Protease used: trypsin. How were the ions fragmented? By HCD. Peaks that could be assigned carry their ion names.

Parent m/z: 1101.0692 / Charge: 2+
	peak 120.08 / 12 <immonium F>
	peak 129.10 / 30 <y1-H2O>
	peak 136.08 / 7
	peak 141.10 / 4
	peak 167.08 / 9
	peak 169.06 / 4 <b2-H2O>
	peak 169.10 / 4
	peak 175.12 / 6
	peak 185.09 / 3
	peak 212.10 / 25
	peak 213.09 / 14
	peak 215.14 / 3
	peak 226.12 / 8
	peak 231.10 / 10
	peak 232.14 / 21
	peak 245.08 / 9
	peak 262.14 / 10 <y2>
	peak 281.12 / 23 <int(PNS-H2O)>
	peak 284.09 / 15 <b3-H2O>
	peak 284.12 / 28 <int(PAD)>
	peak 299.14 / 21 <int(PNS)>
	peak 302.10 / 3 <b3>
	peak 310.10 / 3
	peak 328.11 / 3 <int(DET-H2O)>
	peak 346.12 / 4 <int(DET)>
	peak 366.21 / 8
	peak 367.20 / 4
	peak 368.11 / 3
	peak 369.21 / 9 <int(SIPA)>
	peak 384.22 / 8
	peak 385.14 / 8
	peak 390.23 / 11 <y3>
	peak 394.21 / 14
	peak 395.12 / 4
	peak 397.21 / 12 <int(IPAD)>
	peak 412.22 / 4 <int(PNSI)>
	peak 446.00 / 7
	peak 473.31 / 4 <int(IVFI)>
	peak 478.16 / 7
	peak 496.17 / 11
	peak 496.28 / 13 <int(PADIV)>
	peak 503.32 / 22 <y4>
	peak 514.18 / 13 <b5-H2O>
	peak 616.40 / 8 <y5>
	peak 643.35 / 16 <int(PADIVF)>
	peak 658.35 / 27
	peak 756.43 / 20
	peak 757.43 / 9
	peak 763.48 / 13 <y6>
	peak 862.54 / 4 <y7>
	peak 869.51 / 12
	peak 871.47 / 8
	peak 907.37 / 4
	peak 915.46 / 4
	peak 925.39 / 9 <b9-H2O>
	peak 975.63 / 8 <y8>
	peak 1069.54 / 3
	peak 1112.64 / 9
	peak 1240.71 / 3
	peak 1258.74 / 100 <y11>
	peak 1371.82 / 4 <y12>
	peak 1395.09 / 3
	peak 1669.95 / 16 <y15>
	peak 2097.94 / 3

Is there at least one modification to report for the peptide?
No, nothing to report.

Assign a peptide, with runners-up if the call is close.
EGDETPNSIPADIVFIIKDK (prob. 98%)

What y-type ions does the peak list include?
y2, y3, y4, y5, y6, y7, y8, y11, y12 and y15.

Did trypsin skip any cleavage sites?
1, C-terminal to K18.

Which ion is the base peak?
What appears at m/z 1258.74 is y11, namely the last 11 residues (PADIVFIIKDK), charge 1+.

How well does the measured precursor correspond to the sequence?
The m/z calculates to 1101.0704, so the error is -1.1 ppm.